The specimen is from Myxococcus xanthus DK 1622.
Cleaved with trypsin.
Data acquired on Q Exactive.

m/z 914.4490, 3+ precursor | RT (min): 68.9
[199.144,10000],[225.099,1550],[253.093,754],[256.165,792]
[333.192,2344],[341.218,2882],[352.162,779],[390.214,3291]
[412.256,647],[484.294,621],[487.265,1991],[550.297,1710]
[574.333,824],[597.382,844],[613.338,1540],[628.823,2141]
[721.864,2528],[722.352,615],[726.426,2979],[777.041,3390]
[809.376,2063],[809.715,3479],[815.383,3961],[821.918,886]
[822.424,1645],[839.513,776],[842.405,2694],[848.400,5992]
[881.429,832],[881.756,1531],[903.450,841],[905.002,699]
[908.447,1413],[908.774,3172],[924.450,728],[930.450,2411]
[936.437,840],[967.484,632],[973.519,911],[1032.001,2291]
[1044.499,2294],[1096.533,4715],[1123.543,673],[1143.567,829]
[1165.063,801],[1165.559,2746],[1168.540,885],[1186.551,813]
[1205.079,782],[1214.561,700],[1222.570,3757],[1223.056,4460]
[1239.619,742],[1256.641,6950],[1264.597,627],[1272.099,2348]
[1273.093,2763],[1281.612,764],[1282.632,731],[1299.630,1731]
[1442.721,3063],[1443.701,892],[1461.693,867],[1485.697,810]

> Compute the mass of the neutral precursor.
2740.325 Da, obtained as 3 × (m/z − 1.00728).

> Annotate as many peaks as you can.
y2 +WK at 333.192 | y3 +G at 390.214 | y5 +AL at 574.333 | y8 +REN at 973.519 | y8(2+) at 487.265 | y11 +PAD at 1256.641 | y11(2+) at 628.823 | y12 +W at 1442.721 | y12(2+) at 721.864 | y14(2+) +SI at 821.918 | y15(2+) +Y at 903.450 | y16(2+) +Q at 967.484 | y17(2+) +E at 1032.001 | y18(2+) +E at 1096.533 | y19(2+) +H at 1165.063 | y20(2+) +N[Deamidated] at 1222.570 | y20(3+) at 815.383 | y21(2+) +V at 1272.099 | y21(3+) at 848.400 | y22(3+) +V at 881.429 | b2 +VV at 199.144 | b5 +VN[Deamidated]H at 550.297 | b8 +EEQ at 936.437 | b10 +YS at 1186.551 | b11 +I at 1299.630 | b12 +W at 1485.697 | b21(2+) at 1205.079 | y11-NH3 at 1239.619 | b10-H2O at 1168.540 | b11-H2O at 1281.612 | precursor-H2O(3+) at 908.447 | precursor-NH3(3+) at 908.774 | int N[Deamidated]H-CO at 225.099 | int N[Deamidated]H at 253.093 | int VN[Deamidated]H at 352.162 | y14(2+) 13C at 822.424 | y22(3+) 13C at 881.756

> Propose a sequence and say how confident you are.
VVVN[Deamidated]HEEQYSIWPADRENALGWK (very likely, 85%)